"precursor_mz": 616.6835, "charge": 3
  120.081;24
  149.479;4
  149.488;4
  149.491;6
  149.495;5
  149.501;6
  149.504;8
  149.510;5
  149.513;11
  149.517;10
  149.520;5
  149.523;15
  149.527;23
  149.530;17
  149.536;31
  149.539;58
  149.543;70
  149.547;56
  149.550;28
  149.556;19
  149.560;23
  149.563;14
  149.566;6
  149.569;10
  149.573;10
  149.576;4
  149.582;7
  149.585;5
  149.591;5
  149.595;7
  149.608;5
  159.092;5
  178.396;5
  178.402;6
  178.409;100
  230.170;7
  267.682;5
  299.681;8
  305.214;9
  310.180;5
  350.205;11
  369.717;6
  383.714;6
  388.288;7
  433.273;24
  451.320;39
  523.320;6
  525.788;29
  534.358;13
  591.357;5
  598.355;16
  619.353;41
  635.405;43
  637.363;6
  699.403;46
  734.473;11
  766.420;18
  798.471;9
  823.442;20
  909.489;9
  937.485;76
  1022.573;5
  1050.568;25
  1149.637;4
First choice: [TMTpro]-QWFGNLVTM[Oxidation]K[TMTpro], probability 99%
Mods: a TMTpro tag on the N-terminus, oxidation on M9 and a TMTpro tag on K10
Precursor mass error: +1.4 ppm
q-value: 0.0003
Cleavage: one end was not made by the enzyme
Fragment annotation: 451.320 y1, 598.355 y2, 299.681 y2++, 699.403 y3, 350.205 y3++, 798.471 y4, 433.273 b1, 619.353 b2, 766.420 b3, 823.442 b4, 937.485 b5, 1050.568 b6, 1149.637 b7, 534.358 y2-CH4SO, 267.682 y2-CH4SO++, 635.405 y3-CH4SO, 734.473 y4-CH4SO, 591.357 a2, 909.489 a5, 1022.573 a6, 120.081 imm(F), 159.092 imm(W), 305.214 intact tag

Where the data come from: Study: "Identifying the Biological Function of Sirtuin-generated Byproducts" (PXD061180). Sample species: Homo sapiens. Sample conditions: strain: HCT116; material: cell lysate; extract: soluble fraction after 48-58 °C heat gradient; multiplexed treatments: water control, O-acetyl-ADP-ribose, ADP-ribose, nicotinamide, NAD, AMP (1 mM each). Proteolysis was carried out with trypsin. Note that the data were acquired on Orbitrap Fusion Lumos with HCD fragmentation.